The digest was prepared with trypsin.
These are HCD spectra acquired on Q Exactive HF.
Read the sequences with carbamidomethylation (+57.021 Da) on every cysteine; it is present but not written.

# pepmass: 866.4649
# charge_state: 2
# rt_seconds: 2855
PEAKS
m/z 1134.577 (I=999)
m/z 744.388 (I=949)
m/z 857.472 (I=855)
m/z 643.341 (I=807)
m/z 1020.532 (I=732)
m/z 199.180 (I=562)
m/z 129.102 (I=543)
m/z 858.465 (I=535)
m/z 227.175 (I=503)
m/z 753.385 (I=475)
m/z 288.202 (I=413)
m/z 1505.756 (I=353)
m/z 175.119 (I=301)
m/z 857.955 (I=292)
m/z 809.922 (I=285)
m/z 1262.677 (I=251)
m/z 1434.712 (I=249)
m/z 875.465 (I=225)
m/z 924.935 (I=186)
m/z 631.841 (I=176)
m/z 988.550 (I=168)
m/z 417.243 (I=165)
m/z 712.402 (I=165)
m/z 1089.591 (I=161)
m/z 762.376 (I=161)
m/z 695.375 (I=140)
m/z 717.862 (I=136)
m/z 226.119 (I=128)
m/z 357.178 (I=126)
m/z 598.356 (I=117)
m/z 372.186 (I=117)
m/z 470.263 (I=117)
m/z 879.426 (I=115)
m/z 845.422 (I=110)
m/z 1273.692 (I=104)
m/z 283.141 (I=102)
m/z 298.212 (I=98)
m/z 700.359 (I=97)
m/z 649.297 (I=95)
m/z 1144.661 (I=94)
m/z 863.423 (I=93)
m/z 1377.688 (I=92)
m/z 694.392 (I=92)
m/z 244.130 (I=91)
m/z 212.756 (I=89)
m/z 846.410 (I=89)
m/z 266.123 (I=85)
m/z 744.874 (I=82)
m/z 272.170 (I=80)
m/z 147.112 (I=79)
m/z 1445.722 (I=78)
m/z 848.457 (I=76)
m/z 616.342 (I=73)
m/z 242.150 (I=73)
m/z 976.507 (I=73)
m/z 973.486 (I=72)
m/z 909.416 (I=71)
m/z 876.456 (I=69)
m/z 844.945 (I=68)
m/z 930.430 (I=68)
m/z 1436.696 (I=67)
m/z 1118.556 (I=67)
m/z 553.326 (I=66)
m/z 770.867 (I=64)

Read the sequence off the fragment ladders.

Neutral precursor mass: 1730.915 Da, from m/z 866.4649 at charge 2+.

y series from the C-terminal end, starting value H2O + H+ (19.018):
y1 175.119: +156.101 = R
y2 288.202: +113.083 = L/I
y3 417.243: +129.041 = E
y5 643.341: +226.098 = a gap that could be E + P
y6 744.388: +101.047 = T
y7 857.472: +113.084 = L/I
y8 1020.532: +163.060 = Y
y9 1134.577: +114.045 = N
y10 1262.677: +128.100 = K
y11 1377.688: +115.011 = D
y12 1434.712: +57.024 = G
y13 1505.756: +71.044 = A
Subtract the last y ion from the whole peptide (MH+): 226.17 = tentatively L/I + L/I

b series from the N-terminal end, starting value H+ (1.007):
b2 227.175: +226.168 = tentatively L/I + L/I
b3 298.212: +71.037 = A
b5 470.263: +172.051 = a gap that could be D + G
b6 598.356: +128.093 = K
b7 712.402: +114.046 = N
b8 875.465: +163.063 = Y
b9 988.550: +113.085 = L/I
b10 1089.591: +101.041 = T

Reading, N- to C-terminus: <226.168>AGDKNYLT<226.098>ELR (unresolved stretches are given as masses). Each L may be isoleucine.

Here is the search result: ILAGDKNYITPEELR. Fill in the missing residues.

226.168: IL, 226.168 by calculation
226.098: PE, 226.095 by calculation
Calculated mass 1730.920 Da; observed 1730.915 Da.

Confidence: near certain, 99%
Peaks accounted for: 1134.577 (y9) | 744.388 (y6) | 857.472 (y7) | 643.341 (y5) | 1020.532 (y8) | 199.180 (a2) | 227.175 (b2) | 753.385 (y13 2+) | 288.202 (y2) | 1505.756 (y13) | 175.119 (y1) | 857.955 (precursor-NH3 2+) | 809.922 (y14 2+) | 1262.677 (y10) | 1434.712 (y12) | 875.465 (b8) | 631.841 (y10 2+) | 988.550 (b9) | 417.243 (y3) | 712.402 (b7) | 1089.591 (b10) | 695.375 (b7-NH3) | 717.862 (y12 2+) | 357.178 (internal LAGD) | 598.356 (b6) | 372.186 (internal AGDK) | 470.263 (b5) | 298.212 (b3) | 1377.688 (y11) | 694.392 (b7-H2O) | 244.130 (internal DK) | 744.874 (y13-NH3 2+) | 242.150 (internal LAG)